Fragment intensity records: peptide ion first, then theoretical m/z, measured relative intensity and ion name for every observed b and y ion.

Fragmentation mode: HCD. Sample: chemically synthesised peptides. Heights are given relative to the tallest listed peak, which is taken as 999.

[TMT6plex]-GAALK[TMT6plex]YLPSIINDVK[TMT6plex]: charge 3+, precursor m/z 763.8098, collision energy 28
358.229 <14> "b2"
376.276 <96> "y1"
450.308 <68> "b5++"
475.344 <219> "y2"
531.839 <164> "b6++"
557.837 <82> "y8++"
588.381 <999> "b7++"
590.371 <41> "y3"
614.379 <14> "y9++"
636.908 <27> "b8++"
680.424 <82> "b9++"
704.414 <96> "y4"
736.966 <137> "b10++"
793.508 <96> "b11++"
817.498 <68> "y5"
850.529 <27> "b12++"
908.043 <123> "b13++"
957.577 <27> "b14++"
1114.667 <123> "y8"
1175.755 <14> "b7"

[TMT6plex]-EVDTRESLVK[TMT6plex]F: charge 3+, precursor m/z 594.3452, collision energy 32
359.213 <20> "b1"
415.732 <10> "b5++"
458.281 <10> "b2"
523.344 <40> "y2"
573.308 <500> "b3"
604.864 <999> "y8++"
622.413 <30> "y3"
711.911 <10> "y10++"
735.497 <10> "y4"
822.529 <20> "y5"
951.571 <20> "y6"

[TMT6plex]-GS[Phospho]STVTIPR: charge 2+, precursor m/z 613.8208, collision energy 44
175.119 <919> "y1"
272.172 <999> "y2"
287.192 <320> "b1"
385.256 <170> "y3"
454.190 <50> "b2"
486.303 <170> "y4"
585.372 <150> "y5"
642.270 <30> "b4"
686.420 <80> "y6"
741.338 <20> "b5"
773.452 <150> "y7"

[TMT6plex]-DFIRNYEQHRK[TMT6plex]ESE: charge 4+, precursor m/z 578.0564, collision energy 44
148.060 <140> "y1"
345.197 <999> "b1"
381.229 <140> "b4++"
438.250 <80> "b5++"
492.266 <579> "b2"
507.780 <50> "y6++"
519.782 <70> "b6++"
571.809 <120> "y7++"
584.303 <240> "b7++"
605.350 <190> "b3"
636.331 <70> "y8++"
648.333 <140> "b8++"
655.676 <80> "y13+++"
716.862 <120> "b9++"
717.862 <60> "y9++"
721.393 <110> "y4"
774.884 <60> "y10++"

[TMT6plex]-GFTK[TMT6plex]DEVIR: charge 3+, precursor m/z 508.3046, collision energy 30
175.119 <609> "y1"
287.192 <30> "b1"
288.203 <30> "y2"
387.271 <170> "y3"
434.260 <20> "b2"
446.786 <70> "b4++"
494.803 <30> "y6++"
504.300 <949> "b5++"
516.314 <430> "y4"
545.327 <40> "y7++"
568.821 <859> "b6++"
618.355 <999> "b7++"
618.861 <589> "y8++"
631.341 <20> "y5"
674.897 <709> "b8++"
1136.635 <10> "b6"

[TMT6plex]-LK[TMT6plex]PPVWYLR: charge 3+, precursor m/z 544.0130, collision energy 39
175.119 <829> "y1"
288.203 <90> "y2"
343.254 <450> "b1"
350.760 <629> "b2++"
399.286 <170> "b3++"
417.237 <30> "y6++"
447.812 <30> "b4++"
451.266 <90> "y3"
465.763 <50> "y7++"
497.347 <989> "b5++"
590.386 <430> "b6++"
637.346 <220> "y4"
644.392 <220> "y8++"
671.918 <110> "b7++"
700.512 <200> "b2"
833.467 <330> "y6"
930.520 <999> "y7"
993.686 <70> "b5"
1179.765 <20> "b6"

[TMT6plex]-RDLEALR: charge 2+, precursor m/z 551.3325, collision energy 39
175.119 <999> "y1"
288.203 <90> "y2"
359.240 <340> "y3"
372.216 <110> "b4++"
386.271 <170> "b1"
407.735 <110> "b5++"
464.277 <150> "b6++"
501.298 <170> "b2"
601.367 <280> "y5"
716.394 <210> "y6"
743.425 <210> "b4"
814.462 <110> "b5"
927.546 <200> "b6"

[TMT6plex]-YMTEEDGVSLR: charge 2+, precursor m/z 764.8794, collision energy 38
175.119 <490> "y1"
288.203 <60> "y2"
375.235 <40> "y3"
393.234 <360> "b1"
474.303 <20> "y4"
524.274 <180> "b2"
531.325 <999> "y5"
625.322 <110> "b3"
646.352 <110> "y6"
754.364 <170> "b4"
775.394 <80> "y7"
883.407 <70> "b5"
904.437 <30> "y8"
998.434 <190> "b6"
1005.485 <80> "y9"
1055.455 <170> "b7"
1136.525 <80> "y10"
1154.524 <30> "b8"
1241.556 <20> "b9"

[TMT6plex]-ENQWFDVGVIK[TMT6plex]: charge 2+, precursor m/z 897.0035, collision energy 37
359.213 <350> "b1"
376.276 <879> "y1"
473.256 <350> "b2"
489.360 <539> "y2"
588.428 <140> "y3"
601.314 <639> "b3"
645.450 <589> "y4"
744.518 <629> "y5"
787.394 <420> "b4"
859.545 <300> "y6"
934.462 <210> "b5"
1006.613 <350> "y7"
1049.489 <999> "b6"
1148.557 <260> "b7"
1192.693 <210> "y8"
1205.579 <360> "b8"
1304.647 <290> "b9"
1320.751 <50> "y9"
1417.731 <130> "b10"
1434.794 <100> "y10"

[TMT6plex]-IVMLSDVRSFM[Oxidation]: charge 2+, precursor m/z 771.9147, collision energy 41
166.053 <186> "y1"
313.122 <67> "y2"
343.254 <999> "b1"
400.154 <13> "y3"
442.323 <706> "b2"
572.341 <200> "b8++"
573.363 <626> "b3"
615.858 <53> "b9++"
655.323 <213> "y5"
686.447 <266> "b4"
689.392 <13> "b10++"
773.479 <120> "b5"
888.506 <853> "b6"
987.575 <107> "b7"

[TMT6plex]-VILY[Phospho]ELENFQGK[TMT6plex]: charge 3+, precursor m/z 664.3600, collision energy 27
281.182 <70> "y3++"
354.716 <130> "y4++"
376.276 <240> "y1"
411.737 <90> "y5++"
433.297 <999> "y2"
442.323 <80> "b2"
555.407 <120> "b3"
561.356 <589> "y3"
708.424 <160> "y4"
798.436 <130> "b4"
822.467 <90> "y5"
927.479 <480> "b5"
1040.563 <280> "b6"
1169.606 <270> "b7"
1283.649 <80> "b8"

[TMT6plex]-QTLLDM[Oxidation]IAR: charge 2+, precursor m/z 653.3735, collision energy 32
175.119 <450> "y1"
246.156 <40> "y2"
358.229 <280> "b1"
359.240 <60> "y3"
459.276 <140> "b2"
474.763 <30> "y8++"
506.276 <310> "y4"
572.361 <230> "b3"
685.445 <170> "b4"
734.387 <30> "y6"
800.472 <999> "b5"
847.471 <40> "y7"
947.507 <160> "b6"
948.518 <180> "y8"
1060.591 <70> "b7"
1131.628 <70> "b8"

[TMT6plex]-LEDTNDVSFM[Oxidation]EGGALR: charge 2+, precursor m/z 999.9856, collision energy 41
175.119 <659> "y1"
288.203 <80> "y2"
343.254 <450> "b1"
359.240 <50> "y3"
416.262 <90> "y4"
472.297 <390> "b2"
473.283 <639> "y5"
587.324 <859> "b3"
602.326 <170> "y6"
688.371 <150> "b4"
802.414 <160> "b5"
917.441 <999> "b6"
1016.510 <190> "b7"
1103.542 <150> "b8"
1250.610 <30> "b9"

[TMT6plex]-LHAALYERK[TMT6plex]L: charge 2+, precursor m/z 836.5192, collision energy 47
343.254 <999> "b1"
480.313 <699> "b2"
489.360 <260> "y2"
551.350 <480> "b3"
622.387 <380> "b4"
645.461 <180> "y3"
735.471 <170> "b5"
898.535 <70> "b6"
937.567 <80> "y5"
1027.577 <60> "b7"
1121.688 <80> "y7"
1192.725 <50> "y8"
1329.784 <70> "y9"